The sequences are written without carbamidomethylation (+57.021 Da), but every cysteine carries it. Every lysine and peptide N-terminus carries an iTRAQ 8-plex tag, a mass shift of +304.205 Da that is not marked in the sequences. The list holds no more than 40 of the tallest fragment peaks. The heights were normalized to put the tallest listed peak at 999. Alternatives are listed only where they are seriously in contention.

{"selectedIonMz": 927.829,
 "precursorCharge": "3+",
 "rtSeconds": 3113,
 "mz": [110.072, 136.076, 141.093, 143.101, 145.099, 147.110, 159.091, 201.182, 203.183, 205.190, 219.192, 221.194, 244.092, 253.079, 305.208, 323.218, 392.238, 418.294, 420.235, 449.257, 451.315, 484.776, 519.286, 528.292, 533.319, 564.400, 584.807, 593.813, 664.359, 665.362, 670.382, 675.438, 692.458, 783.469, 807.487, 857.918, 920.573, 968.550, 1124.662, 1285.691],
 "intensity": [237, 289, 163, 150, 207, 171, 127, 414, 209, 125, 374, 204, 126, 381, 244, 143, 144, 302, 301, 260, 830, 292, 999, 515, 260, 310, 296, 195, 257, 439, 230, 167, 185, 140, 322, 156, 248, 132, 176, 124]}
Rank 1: LHDINASMVEDQGFLDQLK
Match confidence: 0.99
Mods: only the fixed ones
Calculated monoisotopic mass: 2780.4628 Da
Share of listed intensity explained: 59%
Bonds covered: 15 of 18
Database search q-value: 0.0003
Protein: AP complex subunit beta (C7M84_024422, A0A3R7PTT3)
Location: 148-166
Measured neutral mass: 2780.465 Da
Residues whose order the peaks leave open: H2-D3, E10-Q12
Fragment ions:
ion	m/z
y1+	451.315
y2+	564.400
y3+	692.458
y4+	807.487
y5+	920.573
y7+	1124.662
b1+	418.294
b3+	670.382
b4+	783.469
b4++	392.238
b5++	449.257
b6+	968.550
b6++	484.776
b7++	528.292
b8++	593.813
b9+	1285.691
b13++	857.918
y3-NH3+	675.438
b7-H2O++	519.286
b8-H2O++	584.807
DQ internal	244.092
imm(H)	110.072

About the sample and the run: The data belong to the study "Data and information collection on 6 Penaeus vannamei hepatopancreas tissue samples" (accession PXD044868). Organism of origin: Penaeus vannamei. Sample details: material: hepatopancreas; treatment: white spot syndrome virus infection; time: 12 h post infection. Proteins were subjected to digestion with trypsin. The mass spectrometer used for acquisition was Q Exactive HF.